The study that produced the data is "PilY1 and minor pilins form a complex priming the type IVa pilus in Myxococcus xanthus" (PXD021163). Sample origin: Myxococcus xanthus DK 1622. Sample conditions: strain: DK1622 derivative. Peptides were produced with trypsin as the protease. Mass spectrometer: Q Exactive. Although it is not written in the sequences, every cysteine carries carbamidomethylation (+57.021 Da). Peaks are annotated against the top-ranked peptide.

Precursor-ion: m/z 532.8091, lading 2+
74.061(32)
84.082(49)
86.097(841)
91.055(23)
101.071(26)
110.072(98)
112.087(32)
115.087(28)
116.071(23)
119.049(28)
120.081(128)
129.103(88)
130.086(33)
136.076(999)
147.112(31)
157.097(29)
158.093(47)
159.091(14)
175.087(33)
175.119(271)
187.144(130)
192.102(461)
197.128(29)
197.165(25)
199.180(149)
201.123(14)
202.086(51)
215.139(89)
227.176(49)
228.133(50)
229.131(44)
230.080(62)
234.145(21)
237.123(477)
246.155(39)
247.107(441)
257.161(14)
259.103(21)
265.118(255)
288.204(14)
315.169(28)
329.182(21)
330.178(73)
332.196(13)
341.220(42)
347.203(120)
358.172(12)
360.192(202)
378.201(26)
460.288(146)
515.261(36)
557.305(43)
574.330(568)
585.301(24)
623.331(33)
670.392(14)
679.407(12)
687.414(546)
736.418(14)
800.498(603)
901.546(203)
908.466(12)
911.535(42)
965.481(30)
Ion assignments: 74.061 T immonium, 86.097 L/I immonium, 112.087 R-NH3 immonium, 136.076 Y immonium, 158.093 y1-NH3, 175.119 y1, 187.144 internal TL-CO, 197.128 internal TL-H2O, 199.180 internal LL-CO, 215.139 internal TL, 227.176 internal LL, 228.133 internal LN, 229.131 y2-NH3, 237.123 a2, 246.155 y2, 247.107 b2-H2O, 265.118 b2, 329.182 internal NLT, 330.178 y3-NH3, 341.220 internal LLN, 347.203 y3, 360.192 b3-H2O, 378.201 b3, 460.288 y4, 557.305 y5-NH3, 574.330 y5, 670.392 y6-NH3, 687.414 y6, 800.498 y7, 901.546 y8
Likeliest peptide: YTLLNLTAR (confident, 99%)
Elemental formula: C48H81N13O14; Precursor mass error: +1.0 ppm; Matched intensity: 81%; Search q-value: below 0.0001; Protein match: Hydrolase, alpha/beta fold family (MXAN_7232, Q1CW78); Precursor neutral mass: 1063.604 Da; Stretches of unproven order: none
Apparently also in the isolation window: VGGDLGFFPR [z=2] - 157.097 b2, 623.331 y5, 736.418 y6, 908.466 y8, 965.481 y9